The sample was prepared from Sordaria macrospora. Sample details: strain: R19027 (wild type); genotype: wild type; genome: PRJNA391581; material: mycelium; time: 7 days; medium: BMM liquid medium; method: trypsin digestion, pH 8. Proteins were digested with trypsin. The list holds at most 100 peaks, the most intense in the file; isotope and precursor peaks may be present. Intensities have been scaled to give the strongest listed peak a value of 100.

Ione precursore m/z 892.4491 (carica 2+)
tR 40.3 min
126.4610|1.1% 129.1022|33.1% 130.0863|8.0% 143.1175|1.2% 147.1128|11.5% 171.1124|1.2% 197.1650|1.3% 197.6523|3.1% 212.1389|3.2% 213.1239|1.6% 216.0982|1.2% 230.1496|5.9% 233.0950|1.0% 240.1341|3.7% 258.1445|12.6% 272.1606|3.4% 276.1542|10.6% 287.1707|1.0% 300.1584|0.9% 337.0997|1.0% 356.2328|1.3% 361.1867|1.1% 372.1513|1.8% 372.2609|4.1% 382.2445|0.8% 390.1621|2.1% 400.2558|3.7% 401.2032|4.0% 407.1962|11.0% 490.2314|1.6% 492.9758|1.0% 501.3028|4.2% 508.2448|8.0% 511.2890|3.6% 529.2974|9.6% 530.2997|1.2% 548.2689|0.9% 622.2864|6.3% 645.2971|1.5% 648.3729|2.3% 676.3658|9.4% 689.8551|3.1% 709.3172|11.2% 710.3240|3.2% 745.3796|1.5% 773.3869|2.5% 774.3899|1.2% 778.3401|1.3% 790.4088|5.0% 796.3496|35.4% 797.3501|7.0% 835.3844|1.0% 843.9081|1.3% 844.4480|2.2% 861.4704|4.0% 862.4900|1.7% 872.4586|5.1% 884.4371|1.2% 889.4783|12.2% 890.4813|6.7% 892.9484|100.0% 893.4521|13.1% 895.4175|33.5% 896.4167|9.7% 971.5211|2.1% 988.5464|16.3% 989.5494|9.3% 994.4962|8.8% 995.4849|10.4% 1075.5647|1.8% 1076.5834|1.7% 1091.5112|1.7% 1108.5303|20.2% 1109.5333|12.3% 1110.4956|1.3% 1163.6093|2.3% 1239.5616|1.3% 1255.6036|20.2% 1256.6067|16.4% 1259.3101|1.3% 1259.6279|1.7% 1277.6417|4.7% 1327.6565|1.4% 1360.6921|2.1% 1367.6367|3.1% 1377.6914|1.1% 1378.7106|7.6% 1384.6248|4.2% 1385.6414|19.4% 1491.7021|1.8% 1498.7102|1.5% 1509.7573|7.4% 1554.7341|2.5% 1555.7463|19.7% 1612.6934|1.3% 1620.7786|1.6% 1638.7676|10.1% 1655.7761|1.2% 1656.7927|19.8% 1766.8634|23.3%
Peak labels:
796.3496 y7
895.4175 y8
129.1022 y1-H2O
1255.6036 y11
1108.5303 y10
1256.6067 y11 iso1
988.5464 b9
258.1445 y2-H2O
1109.5333 y10 iso1
889.4783 b8
147.1128 y1
709.3172 y6
407.1962 y3
276.1542 y2
1638.7676 y15-NH3
896.4167 y8 iso1
529.2974 b5
676.3658 b6
989.5494 b9 iso1
994.4962 y9
508.2448 y4
130.0863 y1-NH3
797.3501 y7 iso1
890.4813 b8 iso1
622.2864 y5
230.1496 b2
872.4586 b8-NH3
790.4088 b7
501.3028 a5
372.2609 a4
401.2032 TGLE internal
400.2558 b4
511.2890 b5-H2O
272.1606 TGL internal
710.3240 y6 iso1
212.1389 b2-H2O
773.3869 b7-NH3
1554.7341 y14
648.3729 a6
971.5211 b9-NH3
390.1621 SSNT internal
1491.7021 b14-NH3
1091.5112 y10-NH3
1259.6279 b12-NH3
213.1239 b2-NH3
490.2314 y4-H2O
778.3401 y7-H2O
1655.7761 y15
143.1175 GL-CO internal
216.0982 NT internal
774.3899 b7-NH3 iso1
171.1124 GL internal
530.2997 b5 iso1
361.1867 FNV internal
1377.6914 b13
233.0950 TM internal
287.1707 b3
382.2445 b4-H2O
Call: KTGLEFNVVSSNTMEK
How sure: 99%
Close rivals: nothing close
Modified residues: none
Formula: C76H126N20O27S
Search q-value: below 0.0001
Measured neutral mass: 1782.884 Da
Stretches of unproven order: none